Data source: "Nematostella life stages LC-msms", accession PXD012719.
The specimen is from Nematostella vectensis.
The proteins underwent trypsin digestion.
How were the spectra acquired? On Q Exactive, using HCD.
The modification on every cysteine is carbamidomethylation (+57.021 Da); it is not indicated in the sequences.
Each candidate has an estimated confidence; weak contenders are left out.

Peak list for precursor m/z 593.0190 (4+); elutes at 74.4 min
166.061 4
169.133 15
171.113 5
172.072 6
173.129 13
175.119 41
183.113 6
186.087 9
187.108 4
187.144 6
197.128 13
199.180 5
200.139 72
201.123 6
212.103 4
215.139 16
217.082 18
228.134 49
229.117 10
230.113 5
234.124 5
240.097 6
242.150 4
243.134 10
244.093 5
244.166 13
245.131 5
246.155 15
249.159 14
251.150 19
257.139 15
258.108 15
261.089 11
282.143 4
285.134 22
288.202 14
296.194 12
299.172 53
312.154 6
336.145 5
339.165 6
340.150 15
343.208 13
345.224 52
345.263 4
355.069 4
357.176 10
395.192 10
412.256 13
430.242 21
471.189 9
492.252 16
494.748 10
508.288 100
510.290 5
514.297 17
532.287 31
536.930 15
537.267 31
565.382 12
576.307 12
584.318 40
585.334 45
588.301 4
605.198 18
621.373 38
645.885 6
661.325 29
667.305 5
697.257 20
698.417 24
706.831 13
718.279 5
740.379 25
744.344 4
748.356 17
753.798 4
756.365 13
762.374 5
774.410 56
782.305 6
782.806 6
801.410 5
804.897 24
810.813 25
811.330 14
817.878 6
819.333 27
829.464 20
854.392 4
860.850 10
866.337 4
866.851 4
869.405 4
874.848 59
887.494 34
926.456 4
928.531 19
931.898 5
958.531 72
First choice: HFCCLECDRDLGGQLYVAR
Conf.: 99%
Close rivals: -
Chemical formula: C99H153N31O31S3; Precursor error: -1.8 ppm; Matched intensity: 32%; Cleavages seen: 12 of 18
Fragment assignments: 175.119 y1, 246.155 y2, 345.224 y3, 508.288 y4, 621.373 y5, 285.134 b2, 605.198 b4, 718.279 b5, 697.257 b10^2, 753.798 b11^2, 782.305 b12^2, 810.813 b13^2, 874.848 b14^2, 817.878 y14-NH3^2, 866.337 b14-NH3^2, 257.139 a2, 228.134 internal LGG, 299.172 internal GQL, 782.806 b12^2 M+1